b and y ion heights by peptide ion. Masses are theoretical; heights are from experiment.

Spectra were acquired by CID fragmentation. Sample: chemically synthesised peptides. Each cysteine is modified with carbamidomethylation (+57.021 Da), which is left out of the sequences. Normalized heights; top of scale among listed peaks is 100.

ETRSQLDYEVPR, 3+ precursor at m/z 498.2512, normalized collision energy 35
175.1190 5 y1
186.1237 2 y3++
250.6450 7 y4++
272.1717 42 y2
332.1767 57 y5++
358.1903 7 b6++
371.2401 100 y3
389.6901 26 y6++
415.7038 14 b7++
446.2322 8 y7++
474.2307 7 b4
500.2827 2 y4
553.7775 3 y9++
561.7567 12 b9++
602.2892 17 b5
611.2910 8 b10++
631.8280 5 y10++
663.3461 67 y5
715.3734 6 b6
778.3730 35 y6
830.4003 10 b7
891.4570 2 y7

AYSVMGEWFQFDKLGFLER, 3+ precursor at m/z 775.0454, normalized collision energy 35
235.1077 2 b2
304.1616 3 y2
322.1397 2 b3
421.2082 2 b4
552.2487 3 b5
562.8086 3 y9++
564.3140 2 y4
621.3355 7 y5
626.8379 4 y10++
700.3721 5 y11++
734.4196 5 y6
738.3127 2 b7
793.4117 10 y12++
795.3583 2 b13++
851.9003 5 b14++
857.9330 6 y13++
880.4111 2 b15++
886.4437 71 y14++
924.3920 2 b8
951.9640 64 y15++
953.9453 3 b16++
1001.4982 23 y16++
1045.0142 100 y17++

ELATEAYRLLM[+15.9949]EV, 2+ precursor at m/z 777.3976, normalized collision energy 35
247.1288 2 y2
314.1711 1 b3
394.1642 22 y3
415.2187 2 b4
507.2483 8 y4
544.2613 2 b5
580.8192 2 b10++
615.2985 5 b6
620.3324 15 y5
654.3369 32 b11++
656.3343 5 y11++
712.8763 17 y12++
718.8582 100 b12++
934.4629 21 b8
939.4968 10 y7
1010.5339 11 y8
1047.5470 12 b9
1139.5765 8 y9
1160.6310 51 b10
1240.6241 5 y10
1307.6664 22 b11
1311.6613 3 y11

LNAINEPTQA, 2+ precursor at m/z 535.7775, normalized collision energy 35
218.1135 5 y2
228.1343 4 b2
299.1714 14 b3
319.1612 3 y3
412.2554 35 b4
416.2140 100 y4
526.2984 56 b5
545.2566 27 y5
655.3409 81 b6
659.2995 40 y6
752.3937 1 b7
772.3835 4 y7
843.4207 4 y8
853.4414 11 b8
981.5000 2 b9

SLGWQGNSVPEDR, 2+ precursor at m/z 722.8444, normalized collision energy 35
290.1459 4 y2
444.2242 4 b4
501.2360 2 y9++
516.2413 100 y4
572.2827 4 b5
594.2756 4 y10++
615.3097 8 y5
622.7864 8 y11++
629.3042 2 b6
679.3284 2 y12++
702.3417 6 y6
743.3471 1 b7
816.3846 4 y7
830.3792 3 b8
873.4061 18 y8
929.4476 24 b9
1001.4647 12 y9
1155.5430 1 b11
1244.5654 2 y11